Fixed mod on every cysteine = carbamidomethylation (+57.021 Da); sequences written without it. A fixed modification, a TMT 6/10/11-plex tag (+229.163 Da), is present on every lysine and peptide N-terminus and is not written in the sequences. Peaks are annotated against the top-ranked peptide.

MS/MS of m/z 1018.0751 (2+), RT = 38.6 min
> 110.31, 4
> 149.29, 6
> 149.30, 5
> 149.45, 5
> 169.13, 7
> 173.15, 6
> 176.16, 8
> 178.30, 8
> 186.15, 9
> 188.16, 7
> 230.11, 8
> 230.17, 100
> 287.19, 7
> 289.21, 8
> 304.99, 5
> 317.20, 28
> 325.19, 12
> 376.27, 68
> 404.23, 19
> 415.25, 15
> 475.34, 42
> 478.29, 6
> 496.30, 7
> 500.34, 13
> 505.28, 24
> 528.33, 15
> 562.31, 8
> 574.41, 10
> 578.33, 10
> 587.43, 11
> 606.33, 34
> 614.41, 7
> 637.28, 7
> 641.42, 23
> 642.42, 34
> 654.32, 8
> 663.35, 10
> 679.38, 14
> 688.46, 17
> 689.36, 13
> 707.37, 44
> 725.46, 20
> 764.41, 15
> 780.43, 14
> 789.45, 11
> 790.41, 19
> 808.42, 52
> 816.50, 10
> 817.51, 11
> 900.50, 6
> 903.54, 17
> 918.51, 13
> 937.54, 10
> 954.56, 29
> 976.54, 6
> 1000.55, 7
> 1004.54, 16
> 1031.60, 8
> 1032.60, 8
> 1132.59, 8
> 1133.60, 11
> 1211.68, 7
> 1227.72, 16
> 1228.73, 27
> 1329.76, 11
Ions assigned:
376.27	y1 +K
475.34	y2 +V
574.41	y3 +V
688.46	y4 +N
816.50	y6 +GA
903.54	y7 +S
1031.60	y8 +Q
1227.72	y10 +PV
317.20	b1 +S
404.23	b2 +S
505.28	b3 +T
606.33	b4 +T
707.37	b5 +T
808.42	b6 +T
1004.54	b8 +PV
1132.59	b9 +Q
689.36	b5-H2O
790.41	b6-H2O
289.21	a1
578.33	a4
679.38	a5
780.43	a6
976.54	a8
325.19	PVQ internal
230.17	intact tag
1032.60	y8 13C
1133.60	b9 13C
Candidate peptides:
- SSTTTTPVQSGANVVK: 0.99
Modified residues: only the fixed ones; Chemical formula: C81[13C]8H153N21[15N]2O30; Explained intensity: 60%; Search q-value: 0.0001; Neutral mass: 2034.136 Da

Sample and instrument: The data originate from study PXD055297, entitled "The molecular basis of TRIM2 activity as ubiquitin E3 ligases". Species in the dataset: Homo sapiens and Mus musculus. The sample: method: TMT isobaric labelling, high pH reversed-phase fractionation, nanoLC-MS/MS DDA; fraction: fraction 11. The proteins were cleaved with trypsin. Fragmentation used: HCD.